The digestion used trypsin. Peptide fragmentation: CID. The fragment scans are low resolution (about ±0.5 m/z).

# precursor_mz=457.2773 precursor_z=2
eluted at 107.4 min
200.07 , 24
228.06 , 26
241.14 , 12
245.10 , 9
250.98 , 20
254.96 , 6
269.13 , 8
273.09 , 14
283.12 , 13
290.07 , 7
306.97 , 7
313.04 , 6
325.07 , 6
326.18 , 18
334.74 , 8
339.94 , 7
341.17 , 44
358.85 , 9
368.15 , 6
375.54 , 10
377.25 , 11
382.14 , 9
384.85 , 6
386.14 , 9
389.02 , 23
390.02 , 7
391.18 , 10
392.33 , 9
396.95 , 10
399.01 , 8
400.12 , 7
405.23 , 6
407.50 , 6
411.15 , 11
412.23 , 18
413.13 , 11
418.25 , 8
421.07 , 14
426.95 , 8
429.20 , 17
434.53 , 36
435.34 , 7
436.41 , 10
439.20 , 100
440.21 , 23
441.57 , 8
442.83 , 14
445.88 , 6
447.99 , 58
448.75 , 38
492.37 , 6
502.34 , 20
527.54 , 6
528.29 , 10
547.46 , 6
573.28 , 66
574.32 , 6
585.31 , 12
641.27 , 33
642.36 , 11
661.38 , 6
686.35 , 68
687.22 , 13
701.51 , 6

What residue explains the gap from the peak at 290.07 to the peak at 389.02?
The peaks are 98.95 apart, matching valine (V) with residue mass 99.07.

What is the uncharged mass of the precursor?
Neutral mass = 2 × (m/z − 1.00728) = 912.540 Da.

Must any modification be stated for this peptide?
Nope.

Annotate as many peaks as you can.
- y_2 +DR, 290.07
- y_3 +V, 389.02
- y_4 +L, 502.34
- y_5 +A, 573.28
- y_6 +I, 686.35
- b_2 +NL, 228.06
- b_3 +I, 341.17
- b_4 +A, 412.23
- y_2-NH3, 273.09
- a_2, 200.07
- precursor-H2O^2, 447.99
- y_3 isotope, 390.02
- y_5 isotope, 574.32
- y_6 isotope, 687.22

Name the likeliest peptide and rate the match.
NLIALVDR [0.99]

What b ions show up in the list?
b2, b3 and b4.

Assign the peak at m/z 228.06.
m/z: 228.06 | Ion: b_2 | Description: the first 2 residues (NL), charge 1+

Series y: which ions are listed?
y2, y3, y4, y5 and y6.

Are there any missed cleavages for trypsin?
None.